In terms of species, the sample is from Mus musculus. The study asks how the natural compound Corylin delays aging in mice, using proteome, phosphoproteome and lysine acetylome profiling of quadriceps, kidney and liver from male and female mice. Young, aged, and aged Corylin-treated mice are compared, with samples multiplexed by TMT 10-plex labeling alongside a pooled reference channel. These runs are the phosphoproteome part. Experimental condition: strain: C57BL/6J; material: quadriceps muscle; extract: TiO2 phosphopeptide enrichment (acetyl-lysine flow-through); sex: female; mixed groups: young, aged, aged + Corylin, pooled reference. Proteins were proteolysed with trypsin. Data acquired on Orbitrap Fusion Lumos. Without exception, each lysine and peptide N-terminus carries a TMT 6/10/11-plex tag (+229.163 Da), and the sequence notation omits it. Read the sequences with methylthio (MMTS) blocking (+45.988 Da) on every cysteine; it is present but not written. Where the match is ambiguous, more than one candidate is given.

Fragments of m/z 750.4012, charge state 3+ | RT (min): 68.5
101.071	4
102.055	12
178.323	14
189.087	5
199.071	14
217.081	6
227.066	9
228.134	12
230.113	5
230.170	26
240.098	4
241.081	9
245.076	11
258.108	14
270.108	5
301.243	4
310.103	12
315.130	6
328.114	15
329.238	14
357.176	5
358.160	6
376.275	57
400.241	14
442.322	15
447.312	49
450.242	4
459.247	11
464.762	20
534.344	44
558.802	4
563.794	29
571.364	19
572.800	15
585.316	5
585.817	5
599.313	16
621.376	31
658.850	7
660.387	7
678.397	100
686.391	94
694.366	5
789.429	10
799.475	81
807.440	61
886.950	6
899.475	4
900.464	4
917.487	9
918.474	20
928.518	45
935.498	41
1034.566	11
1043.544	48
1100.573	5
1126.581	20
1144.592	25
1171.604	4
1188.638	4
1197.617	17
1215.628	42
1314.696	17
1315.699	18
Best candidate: VIEDLEDTAVQEGSSAK
Assignment confidence: 99%
Modified residues: only the fixed ones | Elemental formula: C90[13C]8H163N21[15N]2O36 | Error: -1.0 ppm | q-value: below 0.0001 | Protein match: Obscurin (Obscn, A2AAJ9)
Fragment assignments: immonium Q (101.071) | immonium E (102.055) | internal-DT-CO (189.087) | internal-DT-H2O (199.071) | internal-DT (217.081) | internal-ED-H2O (227.066) | internal-VQ (228.134) | internal-QE-CO (230.113) | intact tag (230.170) | internal-QE-H2O (240.098) | internal-ED (245.076) | internal-QE (258.108) | a1 (301.243) | internal-QEG (315.130) | b1 (329.238) | internal-VQE (357.176) | internal-IED (358.160) | y1 (376.275) | b2 (442.322) | y2 (447.312) | y7-H2O(2+) (459.247) | y3 (534.344) | b3 (571.364) | y4 (621.376) | y5-H2O (660.387) | y5 (678.397) | b4 (686.391) | y6-H2O (789.429) | b5 (799.475) | y6 (807.440) | y7-H2O (917.487) | y7-NH3 (918.474) | b6 (928.518) | y7 (935.498) | y8 (1034.566) | b7 (1043.544) | b8-H2O (1126.581) | b8 (1144.592) | y10-H2O (1188.638) | b9-H2O (1197.617) | b9 (1215.628) | b10 (1314.696) | b10 isotope (1315.699)